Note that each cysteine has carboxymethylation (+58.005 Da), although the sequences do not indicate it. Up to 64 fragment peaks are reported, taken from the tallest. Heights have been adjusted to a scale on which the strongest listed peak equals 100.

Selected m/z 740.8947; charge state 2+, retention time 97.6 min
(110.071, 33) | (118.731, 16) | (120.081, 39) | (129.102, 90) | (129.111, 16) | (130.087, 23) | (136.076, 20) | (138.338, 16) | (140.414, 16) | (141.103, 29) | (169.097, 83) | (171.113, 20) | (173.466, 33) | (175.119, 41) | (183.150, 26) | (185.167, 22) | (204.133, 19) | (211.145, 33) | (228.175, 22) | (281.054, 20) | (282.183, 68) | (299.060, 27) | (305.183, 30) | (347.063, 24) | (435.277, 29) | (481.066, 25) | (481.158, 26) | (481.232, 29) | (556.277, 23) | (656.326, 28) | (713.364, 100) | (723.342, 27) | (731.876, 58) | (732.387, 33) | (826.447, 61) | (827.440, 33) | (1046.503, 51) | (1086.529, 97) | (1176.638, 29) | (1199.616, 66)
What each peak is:
204.133 y2
305.183 y3
656.326 y6
713.364 y7
826.447 y8
1086.529 y10
1199.616 y11
169.097 b2
282.183 b3
556.277 b5
129.102 y1-H2O
130.087 y1-NH3
141.103 a2
732.387 precursor-NH3^2
171.113 int(LG)
183.150 int(PI-CO)
211.145 int(PI)
110.071 imm. H
ID: APIICVLGHVDTGK
Confidence in the match: very strong, 99%
PTMs: only the fixed ones; Theoretical neutral mass: 1479.7755 Da; Precursor error: -0.5 ppm; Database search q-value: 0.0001; Stretches of unproven order: A1-P2, H9-D11, G13-K14

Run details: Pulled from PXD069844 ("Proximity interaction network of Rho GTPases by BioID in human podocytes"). The sample comes from Homo sapiens. Doxycycline-induced BirA-Rho GTPase, 50 uM biotin 16 h, RIPA lysis, streptavidin pulldown, gel stacking band, trypsin digestion, nanoLC 3 h gradient, Orbitrap Fusion HCD, Mascot search. The sample: material: immortalized podocytes, streptavidin pulldown; treatment: BioID bait Cdc42; genotype: wild type. For digestion, trypsin was used. The peptides were measured on Orbitrap Fusion.